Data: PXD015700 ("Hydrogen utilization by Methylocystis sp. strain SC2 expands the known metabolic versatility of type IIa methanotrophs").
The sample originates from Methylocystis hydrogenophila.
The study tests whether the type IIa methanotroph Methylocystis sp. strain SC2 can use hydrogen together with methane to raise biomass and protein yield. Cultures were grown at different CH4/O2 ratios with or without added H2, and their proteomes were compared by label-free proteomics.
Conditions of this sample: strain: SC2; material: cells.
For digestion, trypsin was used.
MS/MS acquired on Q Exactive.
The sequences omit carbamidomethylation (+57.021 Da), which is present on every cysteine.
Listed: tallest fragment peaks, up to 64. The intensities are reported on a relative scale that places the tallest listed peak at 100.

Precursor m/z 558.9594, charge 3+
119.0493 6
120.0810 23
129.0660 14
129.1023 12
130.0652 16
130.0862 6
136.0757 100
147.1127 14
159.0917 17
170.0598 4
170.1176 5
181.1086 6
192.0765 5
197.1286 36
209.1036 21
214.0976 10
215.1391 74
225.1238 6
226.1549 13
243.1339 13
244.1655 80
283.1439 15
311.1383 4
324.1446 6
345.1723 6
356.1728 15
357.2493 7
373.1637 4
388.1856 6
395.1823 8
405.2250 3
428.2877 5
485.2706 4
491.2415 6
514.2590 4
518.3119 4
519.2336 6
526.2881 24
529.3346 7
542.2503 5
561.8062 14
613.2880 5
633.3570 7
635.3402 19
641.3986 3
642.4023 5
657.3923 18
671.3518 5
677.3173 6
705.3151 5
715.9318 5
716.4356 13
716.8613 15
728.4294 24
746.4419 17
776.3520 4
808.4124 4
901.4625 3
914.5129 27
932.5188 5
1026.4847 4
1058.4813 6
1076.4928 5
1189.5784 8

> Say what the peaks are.
147.1127 [y1], 244.1655 [y2], 357.2493 [y3], 428.2877 [y4], 529.3346 [y5], 657.3923 [y7], 728.4294 [y8], 914.5129 [y9], 526.2881 [y10²⁺], 561.8062 [y11²⁺], 635.3402 [y12²⁺], 243.1339 [b2], 129.1023 [y1-H2O], 130.0862 [y1-NH3], 226.1549 [y2-H2O], 225.1238 [b2-H2O], 388.1856 [b3-H2O], 215.1391 [a2], 129.0660 [int. AG], 181.1086 [int. AH-CO], 209.1036 [int. AH], 283.1439 [int. YF-CO], 311.1383 [int. YF], 324.1446 [int. HW], 356.1728 [int. FAH], 395.1823 [int. AHW], 519.2336 [int. YFAH], 542.2503 [int. FAHW], 120.0810 [immonium F], 136.0757 [immonium Y], 159.0917 [immonium W]

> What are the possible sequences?
EIYFAHWAGATALPK (confident)

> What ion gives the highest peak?
m/z 136.0757 is immonium Y: the immonium ion of tyrosine.

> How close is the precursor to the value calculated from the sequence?
The calculated value is m/z 558.9595, and the resulting error is -0.1 ppm.